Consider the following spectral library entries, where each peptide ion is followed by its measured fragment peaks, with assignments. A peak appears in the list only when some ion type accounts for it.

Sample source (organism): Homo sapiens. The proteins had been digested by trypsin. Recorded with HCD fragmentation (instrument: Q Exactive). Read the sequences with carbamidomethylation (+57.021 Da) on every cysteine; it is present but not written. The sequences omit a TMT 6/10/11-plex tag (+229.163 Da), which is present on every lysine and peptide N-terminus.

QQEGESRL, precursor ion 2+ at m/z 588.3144
230.17/999 tag ion
801.39/910 b5
375.23/856 y3
358.23/604 b1
672.35/580 b4
615.33/529 b3
773.40/519 a5
486.29/461 b2
561.30/315 y5
330.23/282 a1
271.18/209 y2-NH3
818.40/170 y7
888.42/136 b6
690.34/121 y6
522.77/115 b7(2+)
Estimated probability: 0.99

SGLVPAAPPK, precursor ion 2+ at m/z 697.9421
570.38/999 y3
487.31/957 b3
586.38/657 b4
230.17/544 tag ion
376.28/539 y1
809.51/469 y6
459.31/341 a3
825.50/224 b7
473.33/200 y2
374.22/195 b2
558.38/185 a4
641.42/179 y4
754.46/172 b6
317.20/97 b1
726.47/72 a6
240.13/64 int. PAA
337.19/37 int. PAAP
712.46/31 y5
289.21/29 a1
169.10/28 int. PA
797.51/25 a7
Estimated probability: 0.99